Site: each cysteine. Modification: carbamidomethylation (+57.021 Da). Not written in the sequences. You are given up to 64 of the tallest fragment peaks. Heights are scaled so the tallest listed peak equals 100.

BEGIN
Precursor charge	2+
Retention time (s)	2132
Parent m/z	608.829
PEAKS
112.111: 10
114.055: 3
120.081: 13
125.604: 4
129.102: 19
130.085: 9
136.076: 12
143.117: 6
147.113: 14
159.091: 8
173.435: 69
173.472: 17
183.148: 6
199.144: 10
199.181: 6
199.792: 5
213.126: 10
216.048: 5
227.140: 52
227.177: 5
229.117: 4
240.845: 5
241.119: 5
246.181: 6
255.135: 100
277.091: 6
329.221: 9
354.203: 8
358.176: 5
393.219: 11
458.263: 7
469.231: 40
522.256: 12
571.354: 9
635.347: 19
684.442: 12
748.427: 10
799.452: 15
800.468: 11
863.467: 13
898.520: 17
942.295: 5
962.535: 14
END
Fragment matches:
y1 147.113
y2 246.181
y3 393.219
y4 522.256
y5 635.347
y6 748.427
y7 863.467
y8 962.535
b2 255.135
b3 354.203
b4 469.231
y1-H2O 129.102
y1-NH3 130.085
y3-CH4SO 329.221
y4-CH4SO 458.263
a1 112.111
a2 227.140
internal-II-CO 199.181
internal-II 227.177
internal-DI 229.117
Match: [Delta:H(2)C(2)]-LDVDIIEM[Oxidation]VK (confidence 0.90)
Monoisotopic mass: 1215.6421 Da
Share of listed intensity explained: 59%
Backbone bonds with an ion: 8 of 9
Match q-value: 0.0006
Residues whose order the peaks leave open: L1-D2

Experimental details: The sample was taken from Fusobacterium nucleatum subsp. nucleatum ATCC 23726. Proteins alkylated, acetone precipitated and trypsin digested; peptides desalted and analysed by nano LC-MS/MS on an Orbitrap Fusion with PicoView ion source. Conditions of this sample: strain: ATCC 23726. The peptides result from digestion with trypsin. Spectra were acquired by HCD fragmentation; the instrument was Orbitrap Fusion.